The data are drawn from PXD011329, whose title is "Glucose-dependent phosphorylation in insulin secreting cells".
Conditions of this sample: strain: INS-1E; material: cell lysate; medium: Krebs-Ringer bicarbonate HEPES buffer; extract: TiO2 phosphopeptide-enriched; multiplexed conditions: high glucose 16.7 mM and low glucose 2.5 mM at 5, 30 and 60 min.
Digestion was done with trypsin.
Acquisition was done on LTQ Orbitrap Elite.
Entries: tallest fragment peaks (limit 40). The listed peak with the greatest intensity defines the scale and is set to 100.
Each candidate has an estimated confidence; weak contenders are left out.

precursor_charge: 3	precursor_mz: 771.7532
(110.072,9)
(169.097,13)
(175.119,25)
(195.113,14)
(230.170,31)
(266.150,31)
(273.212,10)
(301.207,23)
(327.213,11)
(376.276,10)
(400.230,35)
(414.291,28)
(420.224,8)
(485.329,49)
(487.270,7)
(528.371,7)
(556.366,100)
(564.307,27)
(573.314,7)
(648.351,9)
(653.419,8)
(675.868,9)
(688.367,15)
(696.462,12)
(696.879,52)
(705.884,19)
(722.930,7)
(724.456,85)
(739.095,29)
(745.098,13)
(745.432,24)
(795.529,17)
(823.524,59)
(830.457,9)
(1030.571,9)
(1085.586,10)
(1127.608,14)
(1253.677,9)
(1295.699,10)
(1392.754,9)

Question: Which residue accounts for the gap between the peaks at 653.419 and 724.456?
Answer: The difference is 71.037, which corresponds to alanine (A), residue mass 71.037.

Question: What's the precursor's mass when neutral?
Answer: 2312.238 Da, i.e. (m/z − 1.00728) × 3.

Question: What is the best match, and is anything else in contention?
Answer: [TMT6plex]-ALAAPAVPPAPGPPGPRS[Phospho]PQR
Confidence: 0.99

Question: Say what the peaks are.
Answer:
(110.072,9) n/a
(169.097,13) int AP
(175.119,25) y(1)
(195.113,14) int PP
(230.170,31) whole tag
(266.150,31) int PPA
(273.212,10) a(1)
(301.207,23) b(1)
(327.213,11) n/a
(376.276,10) n/a
(400.230,35) y(3)
(414.291,28) b(2)
(420.224,8) int PPAPG
(485.329,49) b(3)
(487.270,7) y(9)-98^2
(528.371,7) a(4)
(556.366,100) b(4)
(564.307,27) y(11)-98^2
(573.314,7) n/a
(648.351,9) y(13)-98^2
(653.419,8) b(5)
(675.868,9) n/a
(688.367,15) n/a
(696.462,12) a(6)
(696.879,52) y(14)-98^2
(705.884,19) n/a
(722.930,7) n/a
(724.456,85) b(6)
(739.095,29) prec-98^3
(745.098,13) n/a
(745.432,24) n/a
(795.529,17) a(7)
(823.524,59) b(7)
(830.457,9) y(17)-98^2
(1030.571,9) n/a
(1085.586,10) n/a
(1127.608,14) y(11)-98
(1253.677,9) n/a
(1295.699,10) y(13)-98
(1392.754,9) y(14)-98

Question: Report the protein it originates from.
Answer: non-specific serine/threonine protein kinase (Pak4, F7FL63), residues 276 to 296.

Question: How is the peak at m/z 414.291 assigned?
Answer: That's b(2) at m/z 414.291, in other words the first 2 residues (AL), charge 1+.

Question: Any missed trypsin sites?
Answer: 1, namely after R17.